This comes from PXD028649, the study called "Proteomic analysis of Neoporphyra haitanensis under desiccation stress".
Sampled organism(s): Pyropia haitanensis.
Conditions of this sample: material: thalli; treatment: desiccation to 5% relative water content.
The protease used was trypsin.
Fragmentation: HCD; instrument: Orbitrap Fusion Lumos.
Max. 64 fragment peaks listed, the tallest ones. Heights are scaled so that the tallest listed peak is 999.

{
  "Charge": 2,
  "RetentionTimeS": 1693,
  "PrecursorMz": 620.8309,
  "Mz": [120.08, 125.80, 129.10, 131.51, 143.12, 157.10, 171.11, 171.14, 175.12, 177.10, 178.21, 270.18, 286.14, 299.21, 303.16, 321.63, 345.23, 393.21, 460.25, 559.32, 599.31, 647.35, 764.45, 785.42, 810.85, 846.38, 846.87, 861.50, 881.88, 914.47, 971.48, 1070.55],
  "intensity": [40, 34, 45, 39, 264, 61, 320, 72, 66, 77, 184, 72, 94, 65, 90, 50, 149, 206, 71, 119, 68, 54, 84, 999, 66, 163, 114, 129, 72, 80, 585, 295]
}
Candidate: AVVGEPEVDLGR, 99%
Mods: none; Molecular formula: C53H89N15O19; Calculated mass: 1239.6459 Da; Explained intensity: 71%; Protein: Uncharacterized protein (I4F81_004344, A0ACC3BV15); Order taken from the database: A1-V2, P6-E7, L10-G11
Peak assignments:
* 785.42 = y7
* 971.48 = y9
* 171.11 = b2
* 1070.55 = y10
* 143.12 = a2
* 393.21 = y7++
* 345.23 = y3
* 559.32 = y5
* 286.14 = internal VGE
* 914.47 = y8
* 270.18 = b3
* 460.25 = y4
* 175.12 = y1
* 157.10 = internal VG
* 129.10 = internal VG-CO